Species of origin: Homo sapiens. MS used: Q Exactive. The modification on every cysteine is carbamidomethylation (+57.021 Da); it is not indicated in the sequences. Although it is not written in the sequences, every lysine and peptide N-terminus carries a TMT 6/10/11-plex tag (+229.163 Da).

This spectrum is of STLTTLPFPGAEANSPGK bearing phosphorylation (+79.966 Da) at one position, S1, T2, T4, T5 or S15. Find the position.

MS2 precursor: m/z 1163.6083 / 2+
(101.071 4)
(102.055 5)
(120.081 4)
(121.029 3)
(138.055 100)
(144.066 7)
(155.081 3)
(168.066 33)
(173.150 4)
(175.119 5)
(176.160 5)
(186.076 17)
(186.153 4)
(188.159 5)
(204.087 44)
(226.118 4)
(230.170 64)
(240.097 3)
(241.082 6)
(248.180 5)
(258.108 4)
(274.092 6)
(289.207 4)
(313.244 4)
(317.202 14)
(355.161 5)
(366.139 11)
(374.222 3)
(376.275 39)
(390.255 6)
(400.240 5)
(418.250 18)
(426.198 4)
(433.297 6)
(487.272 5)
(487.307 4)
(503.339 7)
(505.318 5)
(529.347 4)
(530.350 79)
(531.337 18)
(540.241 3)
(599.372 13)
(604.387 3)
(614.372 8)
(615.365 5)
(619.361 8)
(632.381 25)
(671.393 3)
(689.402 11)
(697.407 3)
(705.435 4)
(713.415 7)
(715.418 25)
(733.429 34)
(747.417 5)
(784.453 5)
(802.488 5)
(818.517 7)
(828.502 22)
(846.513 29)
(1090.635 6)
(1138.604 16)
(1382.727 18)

Fits S15, not T5: b5 at 733.429, b6 at 846.513 and b8 at 1090.635. Putting the modification on S15 matches b4 at 632.381, b5 at 733.429 and b6 at 846.513; putting it on T4 does not. b4 at 632.381, b5 at 733.429 and b6 at 846.513 will fit S15 but will not fit T2. The position is S15, as in STLTTLPFPGAEANS[Phospho]PGK.

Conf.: very high
Fragment matches:
  376.275 y1
  433.297 y2
  530.350 y3
  317.202 b1
  418.250 b2
  531.337 b3
  632.381 b4
  733.429 b5
  846.513 b6
  1090.635 b8
  599.372 y4-H3PO4
  713.415 y5-H3PO4
  784.453 y6-H3PO4
  1138.604 y10-H3PO4
  1382.727 y12-H3PO4
  400.240 b2-H2O
  614.372 b4-H2O
  715.418 b5-H2O
  828.502 b6-H2O
  289.207 a1
  390.255 a2
  503.339 a3
  604.387 a4
  705.435 a5
  818.517 a6
  155.081 internal PG
  226.118 internal PGA
  240.097 internal GAE-H2O
  258.108 internal GAE
  355.161 internal PGAE
  426.198 internal PGAEA
  540.241 internal PGAEAN
  102.055 Imm-E
  120.081 Imm-F
  230.170 whole tag
  615.365 b4-H2O M+1